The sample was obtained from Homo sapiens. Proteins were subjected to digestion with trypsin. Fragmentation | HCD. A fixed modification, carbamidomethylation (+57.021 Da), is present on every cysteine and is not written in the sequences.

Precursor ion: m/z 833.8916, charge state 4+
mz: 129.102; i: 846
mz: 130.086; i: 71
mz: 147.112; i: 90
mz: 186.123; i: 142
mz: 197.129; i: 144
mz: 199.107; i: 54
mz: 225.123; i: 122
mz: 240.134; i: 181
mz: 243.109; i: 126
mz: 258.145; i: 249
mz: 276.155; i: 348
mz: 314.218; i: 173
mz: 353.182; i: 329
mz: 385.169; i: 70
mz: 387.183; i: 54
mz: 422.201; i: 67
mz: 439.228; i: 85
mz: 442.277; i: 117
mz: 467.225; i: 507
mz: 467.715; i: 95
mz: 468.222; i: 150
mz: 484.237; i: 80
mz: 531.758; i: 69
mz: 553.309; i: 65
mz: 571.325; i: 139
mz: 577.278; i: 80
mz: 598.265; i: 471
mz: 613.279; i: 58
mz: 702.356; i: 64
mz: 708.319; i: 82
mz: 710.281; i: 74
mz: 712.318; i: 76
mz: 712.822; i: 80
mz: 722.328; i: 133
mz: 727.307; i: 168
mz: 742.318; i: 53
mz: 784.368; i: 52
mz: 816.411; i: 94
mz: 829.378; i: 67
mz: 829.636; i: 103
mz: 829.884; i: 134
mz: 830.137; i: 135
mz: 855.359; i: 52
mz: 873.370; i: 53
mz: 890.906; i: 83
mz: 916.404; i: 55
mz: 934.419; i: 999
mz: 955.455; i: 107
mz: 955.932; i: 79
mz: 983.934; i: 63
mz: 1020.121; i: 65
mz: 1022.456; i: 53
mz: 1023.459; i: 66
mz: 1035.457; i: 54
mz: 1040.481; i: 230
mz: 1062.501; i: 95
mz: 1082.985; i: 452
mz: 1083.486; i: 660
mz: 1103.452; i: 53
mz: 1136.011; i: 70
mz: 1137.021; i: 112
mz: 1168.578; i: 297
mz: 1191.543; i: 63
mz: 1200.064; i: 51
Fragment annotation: 147.112 y1+ +K, 276.155 y2+ +E, 577.278 y5+ +TAE, 708.319 y6+ +M, 934.419 y8+ +PE, 467.715 y8++, 1062.501 y9+ +K, 531.758 y9++, 1191.543 y10+ +E, 712.318 y12++ +MT, 890.906 y15++ +VEE, 983.934 y17++ +GE, 1082.985 y19++ +PT, 722.328 y19+++, 225.123 b2+ +[-17.0265]-QI, 353.182 b3+ +Q, 467.225 b4+ +N, 598.265 b5+ +M, 727.307 b6+ +E, 855.359 b7+ +Q, 1040.481 b9+ +KG, 1168.578 b10+ +K, 955.455 b17++, 1136.011 b20++ +MTE, 1200.064 b21++ +K, 129.102 y1-H2O+, 130.086 y1-NH3+, 258.145 y2-H2O+, 387.183 y3-H2O+, 916.404 y8-H2O+, 710.281 b6-NH3+, 1022.456 b9-H2O+, 1023.459 b9-NH3+, 197.129 a2+, 439.228 a4+, 829.378 p-H2O++++, 829.636 p-NH3++++, 186.123 internal-KG, 199.107 internal-PT, 243.109 internal-QN, 314.218 internal-KGK, 385.169 internal-PTGE, 442.277 internal-QKGK, 484.237 internal-EKPE, 613.279 internal-PTGEVE, 712.822 y12++ 13C, 829.884 p-NH3++++ 13C, 830.137 p-NH3++++ 13C2, 1083.486 y19++ 13C
Sequence: [-17.0265]-QIQNMEQKGKPTGEVEEMTEKPEMTAEEK
How sure: very strong
Chemical formula: C138H226N36O53S3 | Monoisotopic mass: 3331.5258 Da | Mass error: +3.4 ppm | Matched intensity: 87% | Taxon: Homo sapiens | Precursor neutral mass: 3331.537 Da | Order taken from the database: Q1-I2, K8-G9, P11-T12, G13-E14, V15-E17, M18-T19, P22-E23, T25-E27